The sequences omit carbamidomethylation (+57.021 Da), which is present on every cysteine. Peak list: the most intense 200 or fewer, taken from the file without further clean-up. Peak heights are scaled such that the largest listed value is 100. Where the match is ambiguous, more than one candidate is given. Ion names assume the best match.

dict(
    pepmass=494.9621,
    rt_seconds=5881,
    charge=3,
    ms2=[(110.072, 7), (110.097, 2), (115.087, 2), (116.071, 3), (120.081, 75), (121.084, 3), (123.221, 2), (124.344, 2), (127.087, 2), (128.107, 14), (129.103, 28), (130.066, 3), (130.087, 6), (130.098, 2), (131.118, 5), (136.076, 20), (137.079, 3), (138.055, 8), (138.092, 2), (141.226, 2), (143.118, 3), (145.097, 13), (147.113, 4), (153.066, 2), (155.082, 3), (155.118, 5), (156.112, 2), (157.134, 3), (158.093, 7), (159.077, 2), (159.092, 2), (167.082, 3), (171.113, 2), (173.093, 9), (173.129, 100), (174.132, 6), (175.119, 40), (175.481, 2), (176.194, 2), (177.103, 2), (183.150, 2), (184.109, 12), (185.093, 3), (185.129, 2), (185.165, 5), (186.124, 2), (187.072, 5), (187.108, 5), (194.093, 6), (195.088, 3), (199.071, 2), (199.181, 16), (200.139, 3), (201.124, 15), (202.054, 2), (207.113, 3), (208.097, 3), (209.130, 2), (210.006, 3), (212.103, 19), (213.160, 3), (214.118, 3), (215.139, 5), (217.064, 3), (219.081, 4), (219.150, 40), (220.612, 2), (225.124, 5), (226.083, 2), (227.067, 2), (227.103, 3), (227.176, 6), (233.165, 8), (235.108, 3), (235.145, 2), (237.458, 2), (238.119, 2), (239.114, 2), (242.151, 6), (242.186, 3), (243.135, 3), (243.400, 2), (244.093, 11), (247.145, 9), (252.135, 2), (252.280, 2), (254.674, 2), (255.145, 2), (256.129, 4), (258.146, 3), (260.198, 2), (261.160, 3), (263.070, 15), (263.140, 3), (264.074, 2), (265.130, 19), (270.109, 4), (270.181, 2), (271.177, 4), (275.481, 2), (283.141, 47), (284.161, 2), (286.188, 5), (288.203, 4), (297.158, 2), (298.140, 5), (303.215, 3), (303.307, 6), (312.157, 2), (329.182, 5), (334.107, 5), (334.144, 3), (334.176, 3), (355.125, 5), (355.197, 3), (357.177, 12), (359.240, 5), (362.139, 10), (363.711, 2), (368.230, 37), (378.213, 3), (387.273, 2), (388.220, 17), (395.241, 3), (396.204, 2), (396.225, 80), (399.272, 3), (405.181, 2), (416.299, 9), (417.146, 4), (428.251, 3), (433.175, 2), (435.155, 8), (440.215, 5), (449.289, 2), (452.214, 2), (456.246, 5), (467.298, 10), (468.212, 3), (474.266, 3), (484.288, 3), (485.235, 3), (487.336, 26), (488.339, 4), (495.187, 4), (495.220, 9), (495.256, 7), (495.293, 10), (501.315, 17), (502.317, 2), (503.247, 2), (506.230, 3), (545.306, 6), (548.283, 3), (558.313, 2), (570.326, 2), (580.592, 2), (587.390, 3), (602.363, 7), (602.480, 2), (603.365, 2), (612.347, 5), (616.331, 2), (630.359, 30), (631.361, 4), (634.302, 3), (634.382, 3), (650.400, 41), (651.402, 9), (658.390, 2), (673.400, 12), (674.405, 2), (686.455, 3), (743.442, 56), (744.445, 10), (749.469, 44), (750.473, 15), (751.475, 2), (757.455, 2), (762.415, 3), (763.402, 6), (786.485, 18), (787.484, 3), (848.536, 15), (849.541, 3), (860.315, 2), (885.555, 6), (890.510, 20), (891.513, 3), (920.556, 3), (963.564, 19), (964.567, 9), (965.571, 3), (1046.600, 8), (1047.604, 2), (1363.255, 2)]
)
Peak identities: 147.113 is y(1) | 303.215 is y(2) | 416.299 is y(3) | 487.336 is y(4) | 602.363 is y(5) | 673.400 is y(6) | 786.485 is y(7) | 885.555 is y(8) | 242.151 is b(2) | 357.177 is b(3) | 485.235 is b(5) | 129.103 is y(1)-H2O | 130.087 is y(1)-NH3 | 286.188 is y(2)-NH3 | 399.272 is y(3)-NH3 | 200.139 is y(3)-NH3 2+ | 225.124 is b(2)-NH3 | 468.212 is b(5)-NH3 | 329.182 is a(3) | 488.339 is y(4) M+1 | 603.365 is y(5) M+1 | 674.405 is y(6) M+1 | 787.484 is y(7) M+1
Matches:
#1 IQDAGLVLADALRK (90%)
Elemental formula: C65H115N19O20
Calculated mass: 1481.8566 Da
Precursor error: +5.3 ppm
Share of listed intensity explained: 11%
Bonds covered: 11 of 13
From protein: Hydroxyacid-oxoacid transhydrogenase, mitochondrial (Adhfe1, Q8R0N6)
Protein's organism: Mus musculus
Likely also present: VFLENVIR, 2+, precursor 495.30. Ions: 175.119 is y(1) | 247.145 is b(2) | 288.203 is y(2) | 387.273 is y(3) | 501.315 is y(4) | 630.359 is y(5) | 743.442 is y(6) | 890.510 is y(7)

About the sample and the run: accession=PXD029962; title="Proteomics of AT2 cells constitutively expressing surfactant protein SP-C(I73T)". The biological source of the sample is Mus musculus. Sample conditions: strain: C57BL/6J; material: isolated lung alveolar type 2 cells; genotype: Sftpc I73T knock-in with Emc3 deletion in AT2 cells (I73T/CreERT;Emc3 flox/flox). The proteins underwent trypsin digestion. MS instrument: Q Exactive HF | fragmentation: HCD.